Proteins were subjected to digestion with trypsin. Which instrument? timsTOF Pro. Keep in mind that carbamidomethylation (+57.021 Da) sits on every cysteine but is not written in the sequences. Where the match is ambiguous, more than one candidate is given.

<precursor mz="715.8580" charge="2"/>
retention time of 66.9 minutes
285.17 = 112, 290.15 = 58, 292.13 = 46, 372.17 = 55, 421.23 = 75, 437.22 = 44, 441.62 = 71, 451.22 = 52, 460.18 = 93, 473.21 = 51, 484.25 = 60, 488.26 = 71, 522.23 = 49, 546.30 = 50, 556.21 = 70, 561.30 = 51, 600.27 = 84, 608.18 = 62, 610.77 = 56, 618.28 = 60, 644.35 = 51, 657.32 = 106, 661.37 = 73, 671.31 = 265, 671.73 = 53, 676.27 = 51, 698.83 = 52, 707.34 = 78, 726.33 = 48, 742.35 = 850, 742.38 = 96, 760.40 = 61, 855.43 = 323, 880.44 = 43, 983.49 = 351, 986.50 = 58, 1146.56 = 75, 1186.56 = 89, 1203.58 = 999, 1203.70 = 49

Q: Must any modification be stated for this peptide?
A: No reportable modification.

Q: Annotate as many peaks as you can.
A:
290.15  y2 +DR
437.22  y3 +F
600.27  y4 +Y
671.31  y5 +A
742.35  y6 +A
855.43  y7 +I
983.49  y8 +Q
1146.56  y9 +Y
1203.58  y10 +G
760.40  b7
1186.56  y10-NH3
657.32  y11-H2O^2+
742.38  b7-H2O
707.34  prec-NH3^2+

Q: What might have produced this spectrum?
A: VQGYQIAAYFDR
Estimated confidence: 0.99

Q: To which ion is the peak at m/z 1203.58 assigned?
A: At m/z 1203.58: y10, corresponding to the last 10 residues (GYQIAAYFDR), charge 1+.